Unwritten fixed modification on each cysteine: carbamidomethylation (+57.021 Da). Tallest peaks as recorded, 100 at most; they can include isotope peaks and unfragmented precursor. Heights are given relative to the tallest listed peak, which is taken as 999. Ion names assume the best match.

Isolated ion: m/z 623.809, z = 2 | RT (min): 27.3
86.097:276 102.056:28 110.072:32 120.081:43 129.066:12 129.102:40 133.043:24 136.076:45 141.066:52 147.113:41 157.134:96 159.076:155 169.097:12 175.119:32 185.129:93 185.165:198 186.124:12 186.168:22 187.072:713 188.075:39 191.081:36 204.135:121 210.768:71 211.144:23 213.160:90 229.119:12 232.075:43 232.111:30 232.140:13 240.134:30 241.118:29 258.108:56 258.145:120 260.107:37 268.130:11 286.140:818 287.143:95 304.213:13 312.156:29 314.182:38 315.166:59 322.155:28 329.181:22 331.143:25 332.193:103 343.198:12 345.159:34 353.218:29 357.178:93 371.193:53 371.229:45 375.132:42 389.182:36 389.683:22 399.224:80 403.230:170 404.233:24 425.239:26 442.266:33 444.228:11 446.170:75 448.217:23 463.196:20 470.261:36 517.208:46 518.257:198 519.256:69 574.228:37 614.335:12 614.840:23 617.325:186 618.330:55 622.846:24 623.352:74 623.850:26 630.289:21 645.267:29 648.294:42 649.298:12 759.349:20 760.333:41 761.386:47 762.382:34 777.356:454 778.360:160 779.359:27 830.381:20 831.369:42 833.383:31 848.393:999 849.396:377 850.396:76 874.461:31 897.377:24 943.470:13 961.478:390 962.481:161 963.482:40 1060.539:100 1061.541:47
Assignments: 848.393 is y8; 286.140 is b3; 187.072 is b2; 777.356 is y7; 961.478 is y9; 849.396 is y8 iso1; 86.097 is imm L/I; 185.165 is int(VI-CO); 518.257 is y5; 617.325 is y6; 403.230 is y4; 962.481 is y9 iso1; 778.360 is y7 iso1; 159.076 is a2; 204.135 is y2; 258.145 is a3; 332.193 is y3; 1060.539 is y10; 157.134 is int(IA-CO); 287.143 is b3 iso1; 185.129 is int(IA); 213.160 is int(VI); 399.224 is b4; 850.396 is y8 iso2; 446.170 is int(ACVD); 519.256 is y5 iso1; 315.166 is y3-NH3; 618.330 is y6 iso1; 1061.541 is y10 iso1; 371.229 is a4; 232.075 is int(AC); 375.132 is int(CVD); 831.369 is y8-NH3; 147.113 is y1; 760.333 is y7-NH3; 129.102 is y1-H2O; 963.482 is y9 iso2; 188.075 is b2 iso1; 314.182 is y3-H2O; 260.107 is int(CV); 389.182 is y7²⁺; 470.261 is b5; 345.159 is int(IAC); 442.266 is a5; 232.111 is int(CV-CO); 102.056 is imm E; 779.359 is y7 iso2; 331.143 is int(ACV); 133.043 is imm C(cam); 404.233 is y4 iso1; 186.168 is int(VI-CO) iso1; 389.683 is y7²⁺ iso1; 630.289 is b6; 759.349 is y7-H2O; 830.381 is y8-H2O; 943.470 is y9-H2O; 186.124 is y2-H2O; 229.119 is int(EV); 268.130 is b3-H2O; 444.228 is int(VIAC)
Sequence: GEVIACVDAQGK
Confidence: very high, 99%
Calculated monoisotopic mass: 1245.6023 Da
Share of listed intensity explained: 85%
Backbone bonds with an ion: 10 of 11
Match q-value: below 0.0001
From protein: Glutamate 5-kinase (proB, Q0K6P7)
Location: 315-326
Protein's organism: Cupriavidus necator
Residues whose order the peaks leave open: G1-E2

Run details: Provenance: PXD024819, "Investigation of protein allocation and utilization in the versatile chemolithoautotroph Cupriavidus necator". The analysed material came from Cupriavidus necator H16. Conditions of this sample: strain: H16 (DSM 428); genome: GCA_000009285.2; material: whole cells; setting: chemostat steady state; medium: minimal medium, ammonium limitation (fructose carbon source); dilution rate: 0.25 per hour. Proteolytic enzyme: trypsin. Recorded with HCD fragmentation (instrument: Q Exactive HF).